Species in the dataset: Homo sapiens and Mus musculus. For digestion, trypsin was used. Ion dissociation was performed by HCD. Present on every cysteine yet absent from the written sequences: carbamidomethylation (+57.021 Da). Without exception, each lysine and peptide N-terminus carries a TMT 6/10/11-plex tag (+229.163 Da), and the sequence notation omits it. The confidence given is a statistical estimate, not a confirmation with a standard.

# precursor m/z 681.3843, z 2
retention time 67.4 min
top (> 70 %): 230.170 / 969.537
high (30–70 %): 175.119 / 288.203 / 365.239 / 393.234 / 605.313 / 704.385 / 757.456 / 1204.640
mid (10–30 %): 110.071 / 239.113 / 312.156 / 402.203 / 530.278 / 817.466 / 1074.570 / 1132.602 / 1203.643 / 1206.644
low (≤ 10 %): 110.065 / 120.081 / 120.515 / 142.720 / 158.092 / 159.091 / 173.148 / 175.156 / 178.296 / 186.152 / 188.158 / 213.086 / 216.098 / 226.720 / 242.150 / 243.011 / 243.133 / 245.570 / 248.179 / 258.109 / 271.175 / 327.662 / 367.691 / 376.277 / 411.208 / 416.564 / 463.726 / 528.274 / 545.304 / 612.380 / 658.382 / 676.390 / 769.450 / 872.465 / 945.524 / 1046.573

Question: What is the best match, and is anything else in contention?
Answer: YPDVIQELR - almost certain, 99%

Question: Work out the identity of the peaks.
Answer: 158.092 is y(1)-NH3 | 175.119 is y(1) | 213.086 is int(PD) | 230.170 is tag ion | 242.150 is int(IQ) | 243.133 is int(EL) | 258.109 is int(QE) | 271.175 is y(2)-NH3 | 288.203 is y(2) | 312.156 is int(PDV) | 365.239 is a(1) | 393.234 is b(1) | 528.274 is y(4)-NH3 | 545.304 is y(4) | 605.313 is b(3) | 658.382 is y(5) | 676.390 is a(4) | 704.385 is b(4) | 757.456 is y(6) | 817.466 is b(5) | 945.524 is b(6) | 969.537 is y(8) | 1046.573 is a(7) | 1074.570 is b(7)

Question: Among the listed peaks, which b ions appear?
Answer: b1, b3, b4, b5, b6 and b7.

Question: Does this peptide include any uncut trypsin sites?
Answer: The peptide contains none.